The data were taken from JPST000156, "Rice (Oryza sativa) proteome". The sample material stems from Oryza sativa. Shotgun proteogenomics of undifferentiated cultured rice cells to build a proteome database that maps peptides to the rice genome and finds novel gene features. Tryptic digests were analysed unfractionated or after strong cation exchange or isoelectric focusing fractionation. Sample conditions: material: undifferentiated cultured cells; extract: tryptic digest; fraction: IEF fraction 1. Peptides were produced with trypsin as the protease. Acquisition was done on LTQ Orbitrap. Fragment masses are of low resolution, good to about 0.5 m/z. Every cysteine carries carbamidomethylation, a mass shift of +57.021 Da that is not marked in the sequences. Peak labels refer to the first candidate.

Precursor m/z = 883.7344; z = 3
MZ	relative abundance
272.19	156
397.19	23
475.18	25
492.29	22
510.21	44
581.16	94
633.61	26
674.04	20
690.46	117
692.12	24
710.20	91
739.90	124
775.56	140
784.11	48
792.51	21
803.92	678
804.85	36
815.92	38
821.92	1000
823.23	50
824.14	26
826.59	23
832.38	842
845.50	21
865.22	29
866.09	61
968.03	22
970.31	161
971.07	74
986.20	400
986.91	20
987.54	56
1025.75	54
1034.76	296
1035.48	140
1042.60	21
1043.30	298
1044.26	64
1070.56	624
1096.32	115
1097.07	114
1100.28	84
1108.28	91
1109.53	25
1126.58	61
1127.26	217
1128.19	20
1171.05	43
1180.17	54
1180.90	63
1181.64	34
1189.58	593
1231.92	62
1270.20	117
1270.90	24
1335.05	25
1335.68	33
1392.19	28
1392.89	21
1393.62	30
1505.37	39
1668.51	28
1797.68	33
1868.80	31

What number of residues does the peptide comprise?
Peptide length = 24 residues.

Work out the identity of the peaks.
272.19: y2 +PR, 739.90: y12²⁺, 775.56: y13²⁺ +A, 803.92: y14²⁺ +G, 832.38: y15²⁺ +G, 970.31: y17²⁺ +YL, 1034.76: y18²⁺ +E, 1070.56: y19²⁺ +A, 1127.26: y20²⁺ +I, 1231.92: y22²⁺ +PI, 397.19: b4, 510.21: b5 +I, 581.16: b6 +A, 710.20: b7 +E, 986.20: b9 +YL, 1043.30: b10 +G, 1100.28: b11 +G, 1270.20: b13 +AV, 1189.58: b22²⁺, 823.23: y15-H2O²⁺, 1025.75: y18-H2O²⁺, 692.12: b7-H2O, 690.46: y18³⁺ or y11²⁺, 1044.26: b10 M+1

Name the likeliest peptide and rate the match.
DAPIIAEYLGGAVNCDAYHMTDPR
Estimated probability: 99%

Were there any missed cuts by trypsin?
No site was missed.

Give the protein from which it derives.
3-oxoacyl-[acyl-carrier-protein] synthase (Os06g0196600, A0A0P0WU44), residues 303 to 326; it is shared, with other genes numbering 4.

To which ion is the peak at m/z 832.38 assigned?
The peak at m/z 832.38 is y15²⁺: the last 15 residues (GGAVNCDAYHMTDPR), charge 2+.